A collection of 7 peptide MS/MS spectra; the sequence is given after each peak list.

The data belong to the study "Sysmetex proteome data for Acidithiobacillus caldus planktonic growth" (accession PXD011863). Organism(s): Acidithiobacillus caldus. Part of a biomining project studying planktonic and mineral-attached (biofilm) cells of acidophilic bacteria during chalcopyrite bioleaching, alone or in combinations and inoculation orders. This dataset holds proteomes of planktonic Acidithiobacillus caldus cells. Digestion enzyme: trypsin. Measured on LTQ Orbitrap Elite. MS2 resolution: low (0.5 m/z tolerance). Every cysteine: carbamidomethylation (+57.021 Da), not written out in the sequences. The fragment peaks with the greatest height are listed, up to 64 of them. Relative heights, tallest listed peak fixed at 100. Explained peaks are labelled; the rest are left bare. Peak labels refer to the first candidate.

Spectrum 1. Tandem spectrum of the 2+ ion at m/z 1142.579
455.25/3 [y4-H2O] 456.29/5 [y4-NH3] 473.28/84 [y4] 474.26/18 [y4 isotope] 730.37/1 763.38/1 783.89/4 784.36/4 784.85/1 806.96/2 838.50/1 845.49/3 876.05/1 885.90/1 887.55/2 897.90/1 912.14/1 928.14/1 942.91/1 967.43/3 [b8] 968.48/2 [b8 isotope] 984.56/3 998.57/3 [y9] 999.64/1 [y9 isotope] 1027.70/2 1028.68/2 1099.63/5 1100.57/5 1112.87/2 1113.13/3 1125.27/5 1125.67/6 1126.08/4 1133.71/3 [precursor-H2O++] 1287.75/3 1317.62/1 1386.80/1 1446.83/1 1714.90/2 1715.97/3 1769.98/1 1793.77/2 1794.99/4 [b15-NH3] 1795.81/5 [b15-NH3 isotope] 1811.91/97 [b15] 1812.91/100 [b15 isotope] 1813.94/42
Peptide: HQTMLINEYRLSPIDPNSR
Probability correct: 90%

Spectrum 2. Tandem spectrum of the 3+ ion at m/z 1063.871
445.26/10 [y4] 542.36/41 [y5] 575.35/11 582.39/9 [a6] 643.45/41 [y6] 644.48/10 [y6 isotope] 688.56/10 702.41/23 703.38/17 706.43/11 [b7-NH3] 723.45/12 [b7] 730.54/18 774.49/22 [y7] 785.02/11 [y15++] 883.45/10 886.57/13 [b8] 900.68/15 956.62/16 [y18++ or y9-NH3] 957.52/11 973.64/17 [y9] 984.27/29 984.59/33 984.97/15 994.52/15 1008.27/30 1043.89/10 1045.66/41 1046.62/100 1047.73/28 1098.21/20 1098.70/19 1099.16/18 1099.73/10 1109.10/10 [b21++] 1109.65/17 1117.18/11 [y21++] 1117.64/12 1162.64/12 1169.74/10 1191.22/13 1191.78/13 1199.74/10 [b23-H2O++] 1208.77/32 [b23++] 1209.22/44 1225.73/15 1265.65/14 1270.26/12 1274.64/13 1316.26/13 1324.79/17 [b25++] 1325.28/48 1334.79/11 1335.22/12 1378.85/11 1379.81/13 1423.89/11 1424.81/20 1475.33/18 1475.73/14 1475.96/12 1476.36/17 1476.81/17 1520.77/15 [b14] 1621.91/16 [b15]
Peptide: NGNPNLLYAGTYLETPSLAQVQAMTPAQAR
Probability correct: 90%

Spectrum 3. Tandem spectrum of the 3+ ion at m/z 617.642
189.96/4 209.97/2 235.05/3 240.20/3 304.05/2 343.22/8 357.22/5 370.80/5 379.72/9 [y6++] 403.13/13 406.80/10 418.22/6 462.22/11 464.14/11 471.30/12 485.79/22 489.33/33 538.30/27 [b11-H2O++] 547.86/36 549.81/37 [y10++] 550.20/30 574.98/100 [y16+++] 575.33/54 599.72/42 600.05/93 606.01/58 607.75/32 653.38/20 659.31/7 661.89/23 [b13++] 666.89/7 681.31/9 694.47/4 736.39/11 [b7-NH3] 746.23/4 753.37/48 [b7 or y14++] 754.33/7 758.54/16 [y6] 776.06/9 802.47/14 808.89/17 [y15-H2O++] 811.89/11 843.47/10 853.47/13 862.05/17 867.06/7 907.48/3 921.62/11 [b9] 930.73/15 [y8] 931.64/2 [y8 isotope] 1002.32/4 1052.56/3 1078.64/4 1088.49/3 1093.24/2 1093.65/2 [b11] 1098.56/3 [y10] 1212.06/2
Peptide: ESERGGHPAGDTKPERK
Probability correct: 90%

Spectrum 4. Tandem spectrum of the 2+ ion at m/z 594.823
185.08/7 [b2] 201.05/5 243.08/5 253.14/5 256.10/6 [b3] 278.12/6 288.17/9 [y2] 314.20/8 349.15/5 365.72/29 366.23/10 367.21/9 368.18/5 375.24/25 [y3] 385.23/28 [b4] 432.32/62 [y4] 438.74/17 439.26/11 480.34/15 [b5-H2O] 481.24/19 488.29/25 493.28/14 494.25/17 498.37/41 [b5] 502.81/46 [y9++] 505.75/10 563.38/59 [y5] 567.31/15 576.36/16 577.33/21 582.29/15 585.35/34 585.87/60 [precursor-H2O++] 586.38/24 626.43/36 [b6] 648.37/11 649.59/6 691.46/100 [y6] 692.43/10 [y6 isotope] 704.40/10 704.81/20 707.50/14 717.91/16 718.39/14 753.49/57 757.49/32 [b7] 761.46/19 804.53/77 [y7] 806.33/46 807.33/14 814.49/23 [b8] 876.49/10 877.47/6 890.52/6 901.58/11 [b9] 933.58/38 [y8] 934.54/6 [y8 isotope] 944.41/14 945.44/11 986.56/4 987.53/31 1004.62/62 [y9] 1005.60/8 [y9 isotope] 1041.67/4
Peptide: AIAEIQMGSLR
Probability correct: 99%

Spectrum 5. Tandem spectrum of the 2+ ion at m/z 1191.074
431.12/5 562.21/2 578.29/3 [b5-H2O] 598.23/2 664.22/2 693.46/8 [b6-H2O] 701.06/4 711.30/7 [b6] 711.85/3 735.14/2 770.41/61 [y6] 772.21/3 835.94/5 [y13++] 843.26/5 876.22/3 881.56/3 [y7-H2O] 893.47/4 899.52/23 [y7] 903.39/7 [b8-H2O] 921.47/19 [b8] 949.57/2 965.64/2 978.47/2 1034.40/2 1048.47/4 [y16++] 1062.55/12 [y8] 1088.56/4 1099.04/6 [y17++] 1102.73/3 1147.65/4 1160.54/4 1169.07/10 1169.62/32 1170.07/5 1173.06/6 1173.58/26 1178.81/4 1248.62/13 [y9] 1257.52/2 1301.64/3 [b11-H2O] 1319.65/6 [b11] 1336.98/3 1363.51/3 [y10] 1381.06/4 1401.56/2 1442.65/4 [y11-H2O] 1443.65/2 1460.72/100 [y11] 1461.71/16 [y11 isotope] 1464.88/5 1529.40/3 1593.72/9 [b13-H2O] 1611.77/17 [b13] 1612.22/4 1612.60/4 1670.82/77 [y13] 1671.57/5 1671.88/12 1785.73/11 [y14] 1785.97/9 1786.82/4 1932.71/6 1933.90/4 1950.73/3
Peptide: LATYFDPLPDWYEPLEQQR
Probability correct: 99%

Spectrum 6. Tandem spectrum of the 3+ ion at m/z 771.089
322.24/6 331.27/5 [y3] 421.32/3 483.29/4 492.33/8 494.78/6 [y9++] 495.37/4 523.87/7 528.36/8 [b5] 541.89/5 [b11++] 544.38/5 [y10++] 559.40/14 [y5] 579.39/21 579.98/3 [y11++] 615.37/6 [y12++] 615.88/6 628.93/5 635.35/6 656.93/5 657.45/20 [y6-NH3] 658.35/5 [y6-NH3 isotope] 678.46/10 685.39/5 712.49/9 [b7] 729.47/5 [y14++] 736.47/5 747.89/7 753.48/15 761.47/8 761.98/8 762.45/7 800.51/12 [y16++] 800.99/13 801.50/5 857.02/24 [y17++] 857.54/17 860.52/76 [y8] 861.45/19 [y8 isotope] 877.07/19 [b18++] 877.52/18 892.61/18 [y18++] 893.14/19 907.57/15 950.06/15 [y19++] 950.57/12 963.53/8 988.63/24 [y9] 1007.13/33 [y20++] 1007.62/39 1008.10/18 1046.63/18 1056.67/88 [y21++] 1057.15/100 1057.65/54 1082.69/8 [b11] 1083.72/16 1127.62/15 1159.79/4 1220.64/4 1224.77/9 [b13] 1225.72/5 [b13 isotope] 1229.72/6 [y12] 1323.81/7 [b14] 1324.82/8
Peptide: AKVNDAIAAVEAAVKGEDVEAIK
Probability correct: 99%

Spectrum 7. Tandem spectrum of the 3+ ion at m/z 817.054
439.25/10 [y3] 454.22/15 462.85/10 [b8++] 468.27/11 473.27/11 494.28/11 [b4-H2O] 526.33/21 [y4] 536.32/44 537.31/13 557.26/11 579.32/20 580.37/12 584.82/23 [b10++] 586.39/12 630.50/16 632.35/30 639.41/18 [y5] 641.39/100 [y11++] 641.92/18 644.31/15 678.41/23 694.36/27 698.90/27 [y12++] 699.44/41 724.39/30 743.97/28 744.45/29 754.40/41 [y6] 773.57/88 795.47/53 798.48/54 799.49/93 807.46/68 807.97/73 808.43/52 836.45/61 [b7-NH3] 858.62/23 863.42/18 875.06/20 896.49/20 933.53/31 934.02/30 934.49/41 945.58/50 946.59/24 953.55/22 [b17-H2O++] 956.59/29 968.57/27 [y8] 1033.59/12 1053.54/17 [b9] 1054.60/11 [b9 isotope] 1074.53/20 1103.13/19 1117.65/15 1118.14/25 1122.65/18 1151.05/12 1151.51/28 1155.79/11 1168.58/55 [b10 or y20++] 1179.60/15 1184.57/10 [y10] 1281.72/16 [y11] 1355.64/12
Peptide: INHFLNNAEDPSETLDLSYEK
Probability correct: 99%